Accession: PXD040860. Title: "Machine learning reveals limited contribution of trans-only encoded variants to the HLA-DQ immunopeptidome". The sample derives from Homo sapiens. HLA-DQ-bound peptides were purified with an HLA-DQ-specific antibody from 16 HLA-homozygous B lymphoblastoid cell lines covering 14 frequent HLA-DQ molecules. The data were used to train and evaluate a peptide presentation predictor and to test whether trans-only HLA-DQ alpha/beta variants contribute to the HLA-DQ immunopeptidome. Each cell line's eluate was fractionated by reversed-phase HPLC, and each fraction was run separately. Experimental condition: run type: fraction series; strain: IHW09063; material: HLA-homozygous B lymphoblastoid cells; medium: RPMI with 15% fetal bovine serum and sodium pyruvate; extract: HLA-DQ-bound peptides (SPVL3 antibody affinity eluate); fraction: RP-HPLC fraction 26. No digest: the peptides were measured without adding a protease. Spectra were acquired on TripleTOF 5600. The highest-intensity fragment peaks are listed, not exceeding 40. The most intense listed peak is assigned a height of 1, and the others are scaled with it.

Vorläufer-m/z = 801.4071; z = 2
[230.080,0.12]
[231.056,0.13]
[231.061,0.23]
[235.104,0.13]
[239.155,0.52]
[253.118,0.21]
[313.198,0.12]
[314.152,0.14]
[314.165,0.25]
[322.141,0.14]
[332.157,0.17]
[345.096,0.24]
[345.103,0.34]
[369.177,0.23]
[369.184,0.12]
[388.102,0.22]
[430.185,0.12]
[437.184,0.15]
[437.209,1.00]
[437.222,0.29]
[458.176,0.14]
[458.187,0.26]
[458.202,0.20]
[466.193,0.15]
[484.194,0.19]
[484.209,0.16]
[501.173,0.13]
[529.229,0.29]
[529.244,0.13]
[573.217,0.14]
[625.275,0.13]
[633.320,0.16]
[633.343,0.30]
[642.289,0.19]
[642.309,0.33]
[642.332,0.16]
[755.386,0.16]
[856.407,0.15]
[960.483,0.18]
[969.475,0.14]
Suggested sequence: DDNIAIIDVPVPSFS
Match confidence: 99%
Mods: none; Mass error: +0.7 ppm; Explained intensity: 45%; Protein: Integral membrane protein 2A (ITM2A, O43736); Residues: 120-134; Taxon: Homo sapiens; Residues whose order the peaks leave open: D8-V9, P10-V11, P12-S13, F14-S15
Matched peaks: y_4 = 437.209, b_3 = 345.103, b_6 = 642.309, b_5 = 529.229, b_4 = 458.187, b_2 = 231.061, y_2 = 253.118, internal-PSF = 332.157, b_7 = 755.386, y_6 = 633.320, internal-PSF-H2O = 314.152, b_9 = 969.475, y_3-H2O = 322.141, b_6-NH3 = 625.275, y_2-H2O = 235.104